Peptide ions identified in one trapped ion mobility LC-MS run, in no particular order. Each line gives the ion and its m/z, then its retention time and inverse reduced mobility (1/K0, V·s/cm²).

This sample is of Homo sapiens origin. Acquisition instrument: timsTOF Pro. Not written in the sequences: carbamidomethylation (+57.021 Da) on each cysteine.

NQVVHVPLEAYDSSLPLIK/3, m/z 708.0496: 77.0 min, 1/K0 0.927
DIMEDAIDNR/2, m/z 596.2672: 49.9 min, 1/K0 0.933
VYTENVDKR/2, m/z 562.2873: 15.6 min, 1/K0 0.906
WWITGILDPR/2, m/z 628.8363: 92.8 min, 1/K0 0.975
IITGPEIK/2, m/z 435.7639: 35.8 min, 1/K0 0.780
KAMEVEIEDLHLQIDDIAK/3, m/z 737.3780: 74.2 min, 1/K0 0.988
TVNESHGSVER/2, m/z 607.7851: 1.7 min, 1/K0 0.884
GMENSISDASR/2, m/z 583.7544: 26.6 min, 1/K0 0.893
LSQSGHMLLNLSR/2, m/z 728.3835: 45.4 min, 1/K0 1.052
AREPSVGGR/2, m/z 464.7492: 3.5 min, 1/K0 0.800
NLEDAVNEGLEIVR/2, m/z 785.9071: 80.1 min, 1/K0 1.031
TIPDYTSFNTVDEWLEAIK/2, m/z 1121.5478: 104.4 min, 1/K0 1.244
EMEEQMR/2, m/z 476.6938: 18.1 min, 1/K0 0.820
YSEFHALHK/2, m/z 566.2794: 20.7 min, 1/K0 0.884
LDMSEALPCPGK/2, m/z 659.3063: 55.2 min, 1/K0 0.940
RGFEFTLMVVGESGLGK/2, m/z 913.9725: 80.7 min, 1/K0 1.131
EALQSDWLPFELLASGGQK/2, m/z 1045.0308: 102.3 min, 1/K0 1.189
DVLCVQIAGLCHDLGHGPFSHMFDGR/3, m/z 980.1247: 87.6 min, 1/K0 1.172
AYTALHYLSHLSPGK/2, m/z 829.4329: 49.4 min, 1/K0 1.127
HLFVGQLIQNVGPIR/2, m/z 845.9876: 72.2 min, 1/K0 1.125
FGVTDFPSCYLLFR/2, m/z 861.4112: 96.6 min, 1/K0 1.084
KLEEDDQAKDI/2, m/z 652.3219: 24.6 min, 1/K0 0.933
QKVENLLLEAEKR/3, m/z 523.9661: 42.3 min, 1/K0 0.822
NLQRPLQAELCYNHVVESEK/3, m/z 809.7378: 48.2 min, 1/K0 1.036
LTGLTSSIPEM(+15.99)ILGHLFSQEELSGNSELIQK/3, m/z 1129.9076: 104.4 min, 1/K0 1.132
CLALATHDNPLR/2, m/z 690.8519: 41.6 min, 1/K0 1.037
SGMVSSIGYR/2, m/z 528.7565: 37.4 min, 1/K0 0.837
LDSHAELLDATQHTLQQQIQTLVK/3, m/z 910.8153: 84.4 min, 1/K0 1.033
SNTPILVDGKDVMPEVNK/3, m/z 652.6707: 56.4 min, 1/K0 0.875
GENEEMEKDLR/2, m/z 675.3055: 24.3 min, 1/K0 0.976
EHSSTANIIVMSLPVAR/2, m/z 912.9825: 67.7 min, 1/K0 1.133
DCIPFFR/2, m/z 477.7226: 64.9 min, 1/K0 0.812
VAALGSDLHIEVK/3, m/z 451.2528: 52.2 min, 1/K0 0.776
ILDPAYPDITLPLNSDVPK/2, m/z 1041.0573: 87.3 min, 1/K0 1.205
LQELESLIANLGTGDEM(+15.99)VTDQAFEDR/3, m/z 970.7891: 97.7 min, 1/K0 1.020
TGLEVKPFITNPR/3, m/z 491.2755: 51.2 min, 1/K0 0.853
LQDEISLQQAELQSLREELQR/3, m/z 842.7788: 78.2 min, 1/K0 1.018
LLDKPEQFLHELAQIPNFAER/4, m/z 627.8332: 92.9 min, 1/K0 0.855
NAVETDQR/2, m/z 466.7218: 0.4 min, 1/K0 0.791
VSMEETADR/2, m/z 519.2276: 21.9 min, 1/K0 0.827
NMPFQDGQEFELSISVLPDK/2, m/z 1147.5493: 93.3 min, 1/K0 1.245
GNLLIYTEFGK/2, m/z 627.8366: 69.3 min, 1/K0 0.949
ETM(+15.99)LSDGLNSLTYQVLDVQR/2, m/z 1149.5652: 86.4 min, 1/K0 1.267
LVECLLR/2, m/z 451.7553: 46.7 min, 1/K0 0.815